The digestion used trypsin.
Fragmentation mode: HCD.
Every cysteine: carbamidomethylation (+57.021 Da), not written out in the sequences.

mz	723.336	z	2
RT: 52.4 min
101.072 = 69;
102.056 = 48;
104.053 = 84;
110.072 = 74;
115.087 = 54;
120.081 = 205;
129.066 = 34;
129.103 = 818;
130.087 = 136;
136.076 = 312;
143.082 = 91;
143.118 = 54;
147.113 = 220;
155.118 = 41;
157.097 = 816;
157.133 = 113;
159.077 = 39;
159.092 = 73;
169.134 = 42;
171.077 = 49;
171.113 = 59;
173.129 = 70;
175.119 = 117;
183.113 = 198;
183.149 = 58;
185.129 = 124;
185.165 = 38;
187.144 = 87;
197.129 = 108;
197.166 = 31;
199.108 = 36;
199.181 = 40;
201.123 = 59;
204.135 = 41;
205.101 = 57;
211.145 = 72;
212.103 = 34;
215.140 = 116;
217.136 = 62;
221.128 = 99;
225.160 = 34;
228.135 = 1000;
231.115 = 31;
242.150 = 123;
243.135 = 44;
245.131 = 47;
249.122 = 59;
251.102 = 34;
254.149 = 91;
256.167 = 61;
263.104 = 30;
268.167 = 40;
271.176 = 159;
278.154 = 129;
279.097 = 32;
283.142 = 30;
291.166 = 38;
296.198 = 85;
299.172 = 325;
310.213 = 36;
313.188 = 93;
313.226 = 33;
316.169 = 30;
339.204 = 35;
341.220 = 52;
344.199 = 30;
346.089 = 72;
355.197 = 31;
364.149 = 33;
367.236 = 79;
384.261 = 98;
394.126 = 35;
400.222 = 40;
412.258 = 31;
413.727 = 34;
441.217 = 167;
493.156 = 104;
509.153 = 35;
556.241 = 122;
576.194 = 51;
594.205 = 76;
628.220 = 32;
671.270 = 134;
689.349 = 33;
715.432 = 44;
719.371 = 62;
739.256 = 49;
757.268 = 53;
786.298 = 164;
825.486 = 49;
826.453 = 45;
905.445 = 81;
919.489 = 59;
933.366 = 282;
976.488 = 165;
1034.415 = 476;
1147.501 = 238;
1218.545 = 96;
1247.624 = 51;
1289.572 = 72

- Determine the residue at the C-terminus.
  Lysine, K.

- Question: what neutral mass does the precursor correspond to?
  In daltons, 1444.657, from (m/z − 1.00728) × 2.

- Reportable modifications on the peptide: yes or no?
  No, there is none to report.

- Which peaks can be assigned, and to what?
  147.11 -> y1, 278.15 -> y2, 441.22 -> y3, 556.24 -> y4, 671.27 -> y5, 786.30 -> y6, 933.37 -> y7, 1034.42 -> y8, 1147.50 -> y9, 1218.55 -> y10, 1289.57 -> y11, 157.10 -> b2, 228.14 -> b3, 299.17 -> b4, 412.26 -> b5, 130.09 -> y1-17, 129.10 -> a2, 271.18 -> a4, 384.26 -> a5, 115.09 -> internal AA-28, 143.08 -> internal AA, 143.12 -> internal VA-28, 157.13 -> internal AL-28, 171.11 -> internal VA, 185.13 -> internal AL, 187.14 -> internal LT-28, 197.13 -> internal LT-18, 215.14 -> internal LT, 221.13 -> internal TF-28, 231.12 -> internal TF-18, 242.15 -> internal VAA, 249.12 -> internal TF, 251.10 -> internal DY-28, 256.17 -> internal AAL, 263.10 -> internal FD, 279.10 -> internal DY, 346.09 -> internal DDD, 364.15 -> internal TFD, 394.13 -> internal DDY, 493.16 -> internal FDDD, 509.15 -> internal DDDY, 104.05 -> imm M, 120.08 -> imm F, 136.08 -> imm Y

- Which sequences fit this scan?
  GVAALTFDDDYMK, 0.99

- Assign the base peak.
  m/z 228.135: b3, the first 3 residues (GVA), charge 1+.

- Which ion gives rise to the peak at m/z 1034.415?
  The peak at m/z 1034.415 is the ion y8, which here means the last 8 residues (TFDDDYMK), charge 1+.